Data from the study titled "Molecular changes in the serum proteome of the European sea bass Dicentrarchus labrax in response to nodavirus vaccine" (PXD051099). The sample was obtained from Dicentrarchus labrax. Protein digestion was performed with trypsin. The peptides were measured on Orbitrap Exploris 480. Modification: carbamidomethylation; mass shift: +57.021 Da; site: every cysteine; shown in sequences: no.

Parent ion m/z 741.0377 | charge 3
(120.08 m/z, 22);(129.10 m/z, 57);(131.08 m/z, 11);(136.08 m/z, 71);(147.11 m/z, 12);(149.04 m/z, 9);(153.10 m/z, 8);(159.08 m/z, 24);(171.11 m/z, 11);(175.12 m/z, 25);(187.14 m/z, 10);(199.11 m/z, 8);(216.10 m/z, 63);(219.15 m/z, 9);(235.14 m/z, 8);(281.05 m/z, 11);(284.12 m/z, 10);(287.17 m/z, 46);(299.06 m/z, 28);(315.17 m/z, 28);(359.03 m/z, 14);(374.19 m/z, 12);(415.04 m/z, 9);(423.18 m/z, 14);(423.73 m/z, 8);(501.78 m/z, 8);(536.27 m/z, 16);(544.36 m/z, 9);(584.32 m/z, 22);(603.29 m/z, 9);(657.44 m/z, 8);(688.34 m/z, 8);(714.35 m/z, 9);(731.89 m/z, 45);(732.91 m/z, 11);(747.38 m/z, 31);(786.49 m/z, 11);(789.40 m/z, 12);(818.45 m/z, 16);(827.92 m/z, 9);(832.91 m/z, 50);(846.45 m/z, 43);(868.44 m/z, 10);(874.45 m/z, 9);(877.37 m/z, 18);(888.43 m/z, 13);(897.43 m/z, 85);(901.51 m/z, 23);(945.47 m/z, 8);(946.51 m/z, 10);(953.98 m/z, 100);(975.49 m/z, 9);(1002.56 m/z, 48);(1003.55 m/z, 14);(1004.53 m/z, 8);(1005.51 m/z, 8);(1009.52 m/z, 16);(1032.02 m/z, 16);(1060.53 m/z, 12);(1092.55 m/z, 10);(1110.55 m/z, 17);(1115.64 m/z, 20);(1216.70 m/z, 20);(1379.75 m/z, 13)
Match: TGGVIESDGTSRDFHINLFR (99%)
Explained intensity: 43%
Bonds covered: 9 of 19
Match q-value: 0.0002
Protein match: C3/C5 convertase (LOC127363596, A0A8C4EH92)
Protein's organism: Dicentrarchus labrax
Fragment matches: 120.08: immonium F; 131.08: a2; 159.08: b2; 175.12: y1; 216.10: b3; 287.17: a4; 315.17: b4; 688.34: y18^3+; 731.89: y12^2+; 789.40: y13^2+; 832.91: y14^2+; 888.43: y15-H2O^2+; 897.43: y15^2+; 945.47: y16-NH3^2+; 953.98: y16^2+; 1032.02: y18^2+; 1060.53: y19^2+